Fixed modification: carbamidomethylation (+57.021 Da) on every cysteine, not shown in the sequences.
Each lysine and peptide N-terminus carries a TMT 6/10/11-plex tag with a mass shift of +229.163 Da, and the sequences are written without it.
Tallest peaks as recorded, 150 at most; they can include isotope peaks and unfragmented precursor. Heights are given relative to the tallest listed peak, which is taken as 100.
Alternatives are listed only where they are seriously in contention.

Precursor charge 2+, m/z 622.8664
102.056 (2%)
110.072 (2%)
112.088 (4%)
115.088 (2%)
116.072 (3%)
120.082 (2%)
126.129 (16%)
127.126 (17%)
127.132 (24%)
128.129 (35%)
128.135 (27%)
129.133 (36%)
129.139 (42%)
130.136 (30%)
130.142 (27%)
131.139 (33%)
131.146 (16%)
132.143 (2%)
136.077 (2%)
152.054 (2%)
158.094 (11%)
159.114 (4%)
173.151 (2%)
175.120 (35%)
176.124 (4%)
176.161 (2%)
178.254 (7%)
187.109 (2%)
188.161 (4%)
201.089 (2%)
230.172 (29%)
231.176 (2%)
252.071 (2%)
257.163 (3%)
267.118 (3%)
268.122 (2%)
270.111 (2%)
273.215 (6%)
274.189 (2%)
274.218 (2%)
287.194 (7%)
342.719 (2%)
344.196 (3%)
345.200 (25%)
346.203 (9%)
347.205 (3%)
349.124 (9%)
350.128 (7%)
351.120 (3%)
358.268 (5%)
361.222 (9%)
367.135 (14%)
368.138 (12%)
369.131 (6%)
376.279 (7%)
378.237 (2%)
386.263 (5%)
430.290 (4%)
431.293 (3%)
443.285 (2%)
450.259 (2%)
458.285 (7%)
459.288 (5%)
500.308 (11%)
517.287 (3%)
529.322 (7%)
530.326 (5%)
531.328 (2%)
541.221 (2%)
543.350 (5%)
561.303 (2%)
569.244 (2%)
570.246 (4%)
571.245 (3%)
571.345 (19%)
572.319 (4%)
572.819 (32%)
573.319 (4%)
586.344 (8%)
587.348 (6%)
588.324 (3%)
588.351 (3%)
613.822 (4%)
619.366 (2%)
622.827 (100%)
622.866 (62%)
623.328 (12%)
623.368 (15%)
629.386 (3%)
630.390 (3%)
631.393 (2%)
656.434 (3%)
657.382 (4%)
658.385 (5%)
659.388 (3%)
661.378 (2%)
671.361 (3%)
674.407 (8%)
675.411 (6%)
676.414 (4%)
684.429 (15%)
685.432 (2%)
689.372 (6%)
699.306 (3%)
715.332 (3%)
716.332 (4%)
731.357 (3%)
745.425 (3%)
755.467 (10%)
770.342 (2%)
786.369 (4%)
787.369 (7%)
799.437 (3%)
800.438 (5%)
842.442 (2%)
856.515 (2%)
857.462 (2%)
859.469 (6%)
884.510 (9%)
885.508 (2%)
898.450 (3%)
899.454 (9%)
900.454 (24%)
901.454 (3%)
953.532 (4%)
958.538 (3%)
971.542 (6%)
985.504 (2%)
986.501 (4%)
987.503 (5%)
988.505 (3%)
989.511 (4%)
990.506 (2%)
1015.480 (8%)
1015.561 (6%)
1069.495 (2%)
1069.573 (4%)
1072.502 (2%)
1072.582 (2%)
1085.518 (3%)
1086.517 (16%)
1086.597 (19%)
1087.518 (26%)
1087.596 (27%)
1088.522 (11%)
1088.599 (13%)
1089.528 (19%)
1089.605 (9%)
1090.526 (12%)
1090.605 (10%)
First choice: GVNALAESVR (prob. 0.99)
PTMs: only the fixed ones | Error: +7.6 ppm | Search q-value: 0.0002 | Species: Desulfitobacterium hafniense | Order not fixed by the main ion series: none
Labelled peaks: [(102.056, "imm(E)"), (112.088, "imm(R-NH3)"), (126.129, "reporter"), (127.126, "reporter"), (127.132, "reporter"), (128.129, "reporter"), (128.135, "reporter"), (129.133, "reporter"), (129.139, "reporter"), (130.136, "reporter"), (130.142, "reporter"), (131.139, "reporter"), (131.146, "reporter"), (132.143, "reporter 13C"), (158.094, "y1-NH3"), (175.120, "y1"), (176.124, "y1 13C"), (230.172, "whole tag"), (231.176, "whole tag 13C"), (257.163, "y2-NH3"), (274.189, "y2"), (287.194, "b1"), (344.196, "y3-NH3"), (358.268, "a2"), (361.222, "y3"), (386.263, "b2"), (500.308, "b3"), (543.350, "a4"), (561.303, "y5"), (571.345, "b4"), (622.866, "p^2"), (623.368, "p^2 13C"), (656.434, "a5"), (684.429, "b5"), (685.432, "b5 13C"), (745.425, "y7"), (755.467, "b6"), (842.442, "y8-NH3"), (856.515, "a7"), (859.469, "y8"), (884.510, "b7"), (885.508, "b7 13C"), (953.532, "b8-H2O"), (958.538, "y9"), (971.542, "b8")]

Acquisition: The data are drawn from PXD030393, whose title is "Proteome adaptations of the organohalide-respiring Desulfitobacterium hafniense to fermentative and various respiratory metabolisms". Species of origin: Desulfitobacterium hafniense DCB-2. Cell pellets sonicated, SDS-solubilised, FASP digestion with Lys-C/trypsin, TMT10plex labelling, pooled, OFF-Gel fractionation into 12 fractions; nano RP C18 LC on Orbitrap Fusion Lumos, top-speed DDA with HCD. Sample details: strain: DCB-2; material: cells; extract: OFF-Gel peptide fraction; fraction: 01. Protein digestion was performed with trypsin. Instrument: Orbitrap Fusion Lumos; fragmentation: HCD.